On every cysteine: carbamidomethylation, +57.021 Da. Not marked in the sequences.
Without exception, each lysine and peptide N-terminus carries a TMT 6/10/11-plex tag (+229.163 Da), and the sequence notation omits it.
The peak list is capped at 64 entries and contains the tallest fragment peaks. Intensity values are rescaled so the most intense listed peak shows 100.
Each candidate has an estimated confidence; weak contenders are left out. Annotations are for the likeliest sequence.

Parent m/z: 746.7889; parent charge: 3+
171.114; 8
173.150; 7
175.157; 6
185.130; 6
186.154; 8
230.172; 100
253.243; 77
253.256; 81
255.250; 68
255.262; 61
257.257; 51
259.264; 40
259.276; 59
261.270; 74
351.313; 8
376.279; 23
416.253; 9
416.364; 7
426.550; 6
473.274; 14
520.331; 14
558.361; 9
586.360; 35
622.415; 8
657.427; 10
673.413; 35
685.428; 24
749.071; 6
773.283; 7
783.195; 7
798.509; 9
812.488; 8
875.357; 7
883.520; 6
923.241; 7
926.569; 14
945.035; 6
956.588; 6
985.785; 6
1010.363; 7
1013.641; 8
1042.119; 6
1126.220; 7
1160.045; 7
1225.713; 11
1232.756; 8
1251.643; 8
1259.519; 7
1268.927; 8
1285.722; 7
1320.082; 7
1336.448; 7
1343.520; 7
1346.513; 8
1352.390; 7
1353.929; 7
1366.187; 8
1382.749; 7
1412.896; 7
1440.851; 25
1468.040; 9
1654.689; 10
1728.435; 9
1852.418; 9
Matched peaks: 376.279 y1 +K, 673.413 y4 +PAE, 1013.641 y7 +IAR, 1440.851 y12, 416.253 b1 +W, 473.274 b2 +G, 586.360 b3 +L, 685.428 b4 +V, 798.509 b5 +I, 926.569 b7 +AG, 1225.713 b10 +IAD, 812.488 y5-NH3, 883.520 y6-NH3, 558.361 a3, 230.172 tag ion
Best candidate: WGLVIAGIADIARPAEK, almost certain
Elemental formula: C98[13C]8H174N24[15N]2O26
Calculated mass: 2237.3302 Da
Precursor mass error: +6.6 ppm
Bonds covered: 9 of 16
Protein's organism: Mytilus galloprovincialis
Order not fixed by the main ion series: A6-G7, I8-D10, I11-R13, P14-E16

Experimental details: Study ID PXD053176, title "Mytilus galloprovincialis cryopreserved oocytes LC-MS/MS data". Biological source: Mytilus galloprovincialis. Sample details: material: oocytes; multiplexed conditions: seawater control, DMSO 1.5 M, ethylene glycol 1.5 M, each cryoprotectant with flash freezing or monitored slow freezing; fraction: 8. The peptides come from proteins digested with trypsin. The data come from LTQ Orbitrap Elite.